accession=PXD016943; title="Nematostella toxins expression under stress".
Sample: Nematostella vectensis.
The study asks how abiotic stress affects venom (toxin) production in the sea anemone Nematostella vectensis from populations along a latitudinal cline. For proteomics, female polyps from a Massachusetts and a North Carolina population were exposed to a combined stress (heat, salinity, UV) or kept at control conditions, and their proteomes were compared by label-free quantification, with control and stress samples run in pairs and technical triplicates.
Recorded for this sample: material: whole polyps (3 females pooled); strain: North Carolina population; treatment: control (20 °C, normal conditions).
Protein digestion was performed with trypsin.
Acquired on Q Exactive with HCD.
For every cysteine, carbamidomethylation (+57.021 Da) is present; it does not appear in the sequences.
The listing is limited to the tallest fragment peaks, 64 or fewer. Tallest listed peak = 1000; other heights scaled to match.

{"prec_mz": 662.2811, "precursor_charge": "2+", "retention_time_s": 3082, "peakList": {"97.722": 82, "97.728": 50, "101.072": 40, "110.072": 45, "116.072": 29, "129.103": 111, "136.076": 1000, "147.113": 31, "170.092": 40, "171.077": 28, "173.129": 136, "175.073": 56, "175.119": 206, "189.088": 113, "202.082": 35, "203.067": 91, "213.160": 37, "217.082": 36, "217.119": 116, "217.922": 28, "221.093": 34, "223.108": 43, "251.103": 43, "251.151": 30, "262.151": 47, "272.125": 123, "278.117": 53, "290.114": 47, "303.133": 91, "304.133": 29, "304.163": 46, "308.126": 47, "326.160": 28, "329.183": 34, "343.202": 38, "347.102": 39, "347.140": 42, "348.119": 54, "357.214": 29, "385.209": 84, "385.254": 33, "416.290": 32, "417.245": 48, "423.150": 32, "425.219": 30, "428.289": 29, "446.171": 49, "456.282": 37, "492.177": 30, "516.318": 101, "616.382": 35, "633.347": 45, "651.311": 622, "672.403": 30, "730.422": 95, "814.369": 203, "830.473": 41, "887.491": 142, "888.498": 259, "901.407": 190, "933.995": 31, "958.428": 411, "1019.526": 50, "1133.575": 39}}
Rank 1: DSYGSYPEYSR
Assignment confidence: 0.99
Not ruled out: none
Modified residues: none; Elemental formula: C58H78N14O22; Share of listed intensity explained: 54%; Bonds covered: 8 of 10; Source protein: Uncharacterized protein (NEMVEDRAFT_v1g246748, A7SQE6); Residues: 1528-1538; Taxon: Nematostella vectensis; Neutral mass: 1322.548 Da; Residues the ladder does not order: D1-S2, P7-E8
Annotation: imm. Y at 136.076 | y5 at 651.311 | y8 at 958.428 | y1 at 175.119 | y6 at 814.369 | y7 at 901.407 | b2 at 203.067 | a2 at 175.073 | b3-H2O at 348.119 | int(SYG) at 308.126 | y2 at 262.151 | int(SYG-H2O) at 290.114 | int(SY-CO) at 223.108 | int(SY) at 251.103 | int(YG) at 221.093 | b4 at 423.150 | b5-H2O at 492.177 | y3 at 425.219 | y5²⁺ at 326.160